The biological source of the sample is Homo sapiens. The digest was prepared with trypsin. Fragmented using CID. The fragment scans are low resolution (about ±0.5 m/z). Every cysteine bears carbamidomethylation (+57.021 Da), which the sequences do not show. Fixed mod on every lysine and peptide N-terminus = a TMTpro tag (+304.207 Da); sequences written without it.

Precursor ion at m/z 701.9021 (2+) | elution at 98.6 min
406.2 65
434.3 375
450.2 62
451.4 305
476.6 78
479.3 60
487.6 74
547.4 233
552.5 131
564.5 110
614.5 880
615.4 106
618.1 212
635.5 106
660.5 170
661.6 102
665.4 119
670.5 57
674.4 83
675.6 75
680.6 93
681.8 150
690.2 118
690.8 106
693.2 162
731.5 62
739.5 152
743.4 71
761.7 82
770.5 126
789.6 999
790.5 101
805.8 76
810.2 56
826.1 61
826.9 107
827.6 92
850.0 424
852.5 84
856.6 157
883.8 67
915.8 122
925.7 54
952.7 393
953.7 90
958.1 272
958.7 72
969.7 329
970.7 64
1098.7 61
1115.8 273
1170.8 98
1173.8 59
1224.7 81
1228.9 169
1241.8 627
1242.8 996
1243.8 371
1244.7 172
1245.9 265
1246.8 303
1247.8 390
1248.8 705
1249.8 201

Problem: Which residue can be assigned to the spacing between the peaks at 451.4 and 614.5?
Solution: The residue mass of tyrosine (Y) is 163.1, which matches the gap of 163.1.

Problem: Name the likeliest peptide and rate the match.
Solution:
1. EIIEYYLR	99%

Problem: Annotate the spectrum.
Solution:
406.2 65 ?
434.3 375 b1
450.2 62 ?
451.4 305 y3
476.6 78 y7-18^2+
479.3 60 ?
487.6 74 ?
547.4 233 b2
552.5 131 ?
564.5 110 ?
614.5 880 y4
615.4 106 y4 isotope
618.1 212 ?
635.5 106 ?
660.5 170 b3
661.6 102 ?
665.4 119 ?
670.5 57 ?
674.4 83 ?
675.6 75 ?
680.6 93 ?
681.8 150 ?
690.2 118 ?
690.8 106 ?
693.2 162 p-18^2+
731.5 62 ?
739.5 152 ?
743.4 71 y5
761.7 82 ?
770.5 126 ?
789.6 999 b4
790.5 101 b4 isotope
805.8 76 ?
810.2 56 ?
826.1 61 ?
826.9 107 ?
827.6 92 ?
850.0 424 ?
852.5 84 ?
856.6 157 y6
883.8 67 ?
915.8 122 ?
925.7 54 ?
952.7 393 b5
953.7 90 b5 isotope
958.1 272 ?
958.7 72 ?
969.7 329 y7
970.7 64 y7 isotope
1098.7 61 b6-17
1115.8 273 b6
1170.8 98 ?
1173.8 59 ?
1224.7 81 ?
1228.9 169 b7
1241.8 627 ?
1242.8 996 ?
1243.8 371 ?
1244.7 172 ?
1245.9 265 ?
1246.8 303 ?
1247.8 390 ?
1248.8 705 ?
1249.8 201 ?

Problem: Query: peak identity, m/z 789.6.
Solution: The annotation at m/z 789.6 is b4, which stands for the first 4 residues (EIIE), charge 1+.

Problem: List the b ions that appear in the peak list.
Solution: b1, b2, b3, b4, b5, b6 and b7.